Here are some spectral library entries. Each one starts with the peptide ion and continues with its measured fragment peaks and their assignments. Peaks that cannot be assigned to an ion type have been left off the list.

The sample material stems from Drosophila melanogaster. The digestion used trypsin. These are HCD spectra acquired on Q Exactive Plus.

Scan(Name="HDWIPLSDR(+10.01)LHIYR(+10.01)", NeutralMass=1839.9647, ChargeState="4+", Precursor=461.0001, MZ=[136.076, 159.092, 183.149, 185.127, 201.123, 211.144, 235.083, 249.160, 253.093, 274.118, 277.155, 302.114, 325.158, 348.191, 360.533, 411.178, 421.162, 430.579, 439.173, 439.267, 496.782, 524.262, 531.287, 540.297, 552.257, 579.313, 587.831, 596.839, 598.336, 622.328, 636.356, 645.365, 711.418], rel_int=[19, 1, 9, 9, 1, 2, 1, 10, 19, 1, 3, 2, 2, 4, 1, 1, 11, 26, 30, 12, 4, 7, 5, 70, 34, 1, 4, 45, 3, 1, 8, 100, 3], assignment=["imm(Y)", "imm(W)", "internal-IP-CO", "y1", "internal-LS", "internal-IP", "b2-H2O", "internal-IY-CO", "b2", "internal-DW-CO", "internal-IY", "internal-DW", "b5++", "y2", "y8+++", "a3", "b3-H2O", "y10+++", "b3", "y6++", "y7++", "a4", "y8-H2O++", "y8++", "b4", "internal-PLSDR(+10.01)", "y9-H2O++", "y9++", "y4", "b10++", "y10-H2O++", "y10++", "y5"])
Probability correct: 99%

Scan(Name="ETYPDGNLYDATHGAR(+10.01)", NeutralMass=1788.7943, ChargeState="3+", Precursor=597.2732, MZ=[136.076, 185.128, 200.140, 203.103, 213.087, 225.627, 228.134, 231.098, 270.109, 285.156, 287.099, 311.669, 313.186, 369.182, 376.151, 384.152, 450.245, 450.714, 466.222, 497.237, 507.257, 520.576, 551.293, 584.276, 592.789, 622.330, 641.791, 650.302, 660.299, 689.822, 690.318, 698.828, 737.357, 780.360, 900.420, 1013.503, 1184.568, 1299.594], rel_int=[100, 6, 4, 8, 31, 5, 3, 13, 5, 13, 5, 5, 13, 5, 12, 10, 12, 7, 77, 8, 5, 18, 9, 3, 21, 17, 3, 22, 3, 9, 12, 92, 25, 15, 31, 8, 5, 3], assignment=["imm(Y)", "y1", "internal-NL-CO", "a2", "b2-H2O", "y4++", "internal-NL", "b2", "internal-PDG", "internal-GNL", "internal-DGN", "y6++", "y3", "y7++", "b3-H2O", "internal-PDGN", "y4", "y8++", "y13+++", "internal-PDGNL", "y9++", "y14+++", "y5", "y11-NH3++", "y11++", "y6", "y12-NH3++", "y12++", "internal-PDGNLY", "y13-H2O++", "y13-NH3++", "y13++", "y7", "y14++", "y8", "y9", "y11", "y12"])
Probability correct: 99%

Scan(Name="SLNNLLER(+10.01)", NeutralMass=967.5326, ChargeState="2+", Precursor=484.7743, MZ=[84.045, 86.097, 87.056, 102.055, 173.129, 185.128, 201.124, 314.170, 315.166, 427.254, 476.259, 540.338, 654.381, 751.395, 768.424], rel_int=[4, 100, 15, 6, 85, 13, 25, 9, 3, 18, 3, 9, 14, 8, 47], assignment=["imm(E-H2O)", "imm(L/I)", "imm(N)", "imm(E)", "a2", "y1", "b2", "y2", "b3", "y3", "precursor-NH3++", "y4", "y5", "y6-NH3", "y6"])
Probability correct: 99%

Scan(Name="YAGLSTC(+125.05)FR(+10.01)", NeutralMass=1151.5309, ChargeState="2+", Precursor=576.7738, MZ=[86.097, 101.071, 120.081, 129.066, 136.076, 143.118, 171.113, 173.129, 185.128, 201.123, 207.113, 235.108, 242.150, 258.145, 292.129, 332.195, 377.218, 405.214, 560.253, 661.300, 748.332, 861.417, 900.425, 918.437, 989.475], rel_int=[52, 4, 11, 2, 100, 9, 5, 6, 8, 9, 76, 41, 3, 2, 37, 2, 11, 2, 4, 11, 52, 7, 3, 70, 19], assignment=["imm(L/I)", "internal-AG-CO", "imm(F)", "internal-AG", "imm(Y)", "internal-GL-CO", "internal-GL", "internal-LS-CO", "y1", "internal-LS", "a2", "b2", "internal-AGL", "internal-GLS", "b3", "y2", "a4", "b4", "y3", "y4", "y5", "y6", "y7-H2O", "y7", "y8"])
Probability correct: 99%